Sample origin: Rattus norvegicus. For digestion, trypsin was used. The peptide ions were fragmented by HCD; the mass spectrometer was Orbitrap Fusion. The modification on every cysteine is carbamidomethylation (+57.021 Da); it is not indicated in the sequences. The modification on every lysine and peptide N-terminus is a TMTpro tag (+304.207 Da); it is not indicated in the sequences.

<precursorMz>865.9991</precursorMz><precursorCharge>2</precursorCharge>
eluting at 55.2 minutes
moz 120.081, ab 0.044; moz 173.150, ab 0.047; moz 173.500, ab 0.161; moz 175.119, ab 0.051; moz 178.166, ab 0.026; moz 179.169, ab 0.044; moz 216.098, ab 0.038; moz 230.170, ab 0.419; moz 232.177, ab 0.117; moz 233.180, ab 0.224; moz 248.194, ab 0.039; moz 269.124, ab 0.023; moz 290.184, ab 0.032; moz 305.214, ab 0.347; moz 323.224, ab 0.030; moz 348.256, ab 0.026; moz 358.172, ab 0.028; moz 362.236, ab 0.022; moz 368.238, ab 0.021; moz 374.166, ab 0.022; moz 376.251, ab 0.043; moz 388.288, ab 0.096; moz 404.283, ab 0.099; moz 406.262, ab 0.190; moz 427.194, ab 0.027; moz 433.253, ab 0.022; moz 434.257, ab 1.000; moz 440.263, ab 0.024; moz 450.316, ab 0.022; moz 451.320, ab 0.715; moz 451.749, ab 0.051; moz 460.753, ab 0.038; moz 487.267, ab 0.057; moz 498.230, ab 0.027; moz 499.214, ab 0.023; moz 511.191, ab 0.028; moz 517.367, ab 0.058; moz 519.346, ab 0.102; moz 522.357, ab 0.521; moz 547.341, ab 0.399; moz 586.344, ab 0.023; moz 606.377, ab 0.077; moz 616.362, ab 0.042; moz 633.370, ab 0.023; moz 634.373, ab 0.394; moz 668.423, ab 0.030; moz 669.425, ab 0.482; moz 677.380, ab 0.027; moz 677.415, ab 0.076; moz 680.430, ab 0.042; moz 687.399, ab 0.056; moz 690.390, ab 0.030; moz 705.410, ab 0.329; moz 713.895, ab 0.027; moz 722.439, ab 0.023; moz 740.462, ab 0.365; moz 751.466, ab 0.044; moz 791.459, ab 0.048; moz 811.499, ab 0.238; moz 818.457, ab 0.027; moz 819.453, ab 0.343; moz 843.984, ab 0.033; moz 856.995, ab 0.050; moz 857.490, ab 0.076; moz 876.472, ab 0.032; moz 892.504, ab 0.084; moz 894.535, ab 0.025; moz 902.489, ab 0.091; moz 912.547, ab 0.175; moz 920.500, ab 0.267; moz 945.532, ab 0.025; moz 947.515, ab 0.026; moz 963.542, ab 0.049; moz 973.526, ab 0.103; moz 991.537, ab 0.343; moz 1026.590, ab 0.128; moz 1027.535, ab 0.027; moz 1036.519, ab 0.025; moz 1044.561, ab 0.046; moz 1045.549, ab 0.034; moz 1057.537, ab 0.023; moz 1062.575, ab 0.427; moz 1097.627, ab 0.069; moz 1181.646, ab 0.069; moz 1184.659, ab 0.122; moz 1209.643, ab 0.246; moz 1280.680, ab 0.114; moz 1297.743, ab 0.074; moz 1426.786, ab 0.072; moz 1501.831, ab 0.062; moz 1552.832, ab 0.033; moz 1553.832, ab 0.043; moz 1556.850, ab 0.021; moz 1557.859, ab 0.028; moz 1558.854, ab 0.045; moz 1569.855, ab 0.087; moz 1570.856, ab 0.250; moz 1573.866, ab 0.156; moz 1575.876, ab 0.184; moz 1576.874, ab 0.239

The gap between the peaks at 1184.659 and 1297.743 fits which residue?
Observed 113.084, residue mass 113.084, matched to leucine or isoleucine (L/I).

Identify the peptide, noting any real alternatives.
1) ELSANTAAFAK - very strong

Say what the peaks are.
immonium F: 120.08
internal-NT: 216.10
whole tag: 305.21
internal-ANTA: 358.17
internal-SANT: 374.17
a1: 406.26
b1: 434.26
y1: 451.32
a2: 519.35
y2: 522.36
b2: 547.34
a3: 606.38
b3-H2O: 616.36
b3: 634.37
y3: 669.43
a4: 677.42
b4-H2O: 687.40
b4: 705.41
y4: 740.46
a5: 791.46
y5: 811.50
b5: 819.45
prec-H2O++: 857.00
prec-NH3++: 857.49
a6: 892.50
y6-H2O: 894.54
b6-H2O: 902.49
y6: 912.55
b6: 920.50
a7: 963.54
b7-H2O: 973.53
b7: 991.54
y7: 1026.59
b8-H2O: 1044.56
b8-NH3: 1045.55
b8: 1062.58
y8: 1097.63
a9: 1181.65
y9: 1184.66
b9: 1209.64
b10: 1280.68
y10: 1297.74

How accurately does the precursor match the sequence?
The deviation from the calculated m/z of 866.0003 is -1.3 ppm.